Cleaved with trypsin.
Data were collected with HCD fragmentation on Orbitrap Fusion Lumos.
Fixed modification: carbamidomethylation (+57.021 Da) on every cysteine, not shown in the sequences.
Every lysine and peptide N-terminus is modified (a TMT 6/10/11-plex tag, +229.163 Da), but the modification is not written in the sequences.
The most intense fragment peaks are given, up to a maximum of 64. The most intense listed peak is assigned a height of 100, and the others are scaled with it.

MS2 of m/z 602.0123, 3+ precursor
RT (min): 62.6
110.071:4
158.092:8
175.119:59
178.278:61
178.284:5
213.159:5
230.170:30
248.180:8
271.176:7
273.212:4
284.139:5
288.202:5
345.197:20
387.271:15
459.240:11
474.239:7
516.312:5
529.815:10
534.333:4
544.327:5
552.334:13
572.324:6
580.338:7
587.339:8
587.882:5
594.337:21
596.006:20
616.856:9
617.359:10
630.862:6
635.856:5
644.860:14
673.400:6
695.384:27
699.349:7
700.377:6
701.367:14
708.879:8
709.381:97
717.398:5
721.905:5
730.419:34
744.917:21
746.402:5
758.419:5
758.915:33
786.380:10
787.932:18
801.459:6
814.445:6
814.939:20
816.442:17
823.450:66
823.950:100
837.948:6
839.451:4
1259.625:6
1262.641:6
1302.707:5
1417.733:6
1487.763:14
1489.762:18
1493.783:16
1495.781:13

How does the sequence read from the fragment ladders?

With m/z 602.0123 and charge 3+, the precursor has a neutral mass of 1803.015 Da.

Start at 19.018 (water plus a proton) and follow the y series from the C-terminus:
y1 175.119: +156.101 = R
y2 288.202: +113.083 = L/I
y3 387.271: +99.069 = V
y4 516.312: +129.041 = E
y5 617.359: +101.047 = T
y6 746.402: +129.043 = E
Spacing between the final y ion and MH+: 1057.62 = an unresolved gap

b series, read from the N-terminus, starting from a proton (1.007):
b1 345.197: +344.190 = D with the terminal +229.16
b2 459.240: +114.043 = N
b3 572.324: +113.084 = L/I
b4 701.367: +129.043 = E

b 701.367 plus y 746.402 differs from the neutral mass plus two protons by 357.26 = K(+229.16)

The matching sequence is DNLEKETEVLR, which has a calculated mass of 1803.014 Da. Note that the steps do not separate L from I.

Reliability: 0.99
Labelled peaks: 709.381 b8 2+, 175.119 y1, 730.419 y10 2+, 758.915 b9 2+, 230.170 tag ion, 594.337 b6 2+, 596.006 p-H2O 3+, 345.197 b1, 387.271 y3, 701.367 b4, 644.860 b7 2+, 552.334 y7 2+, 459.240 b2, 617.359 y5, 529.815 b5 2+, 616.856 y8 2+, 158.092 y1-NH3, 271.176 y2-NH3, 572.324 b3, 700.377 b8-H2O 2+, 673.400 y9 2+, 746.402 y6, 717.398 int. EKET, 544.327 a3, 721.905 y10-NH3 2+, 635.856 b7-H2O 2+, 516.312 y4, 288.202 y2, 213.159 int. VL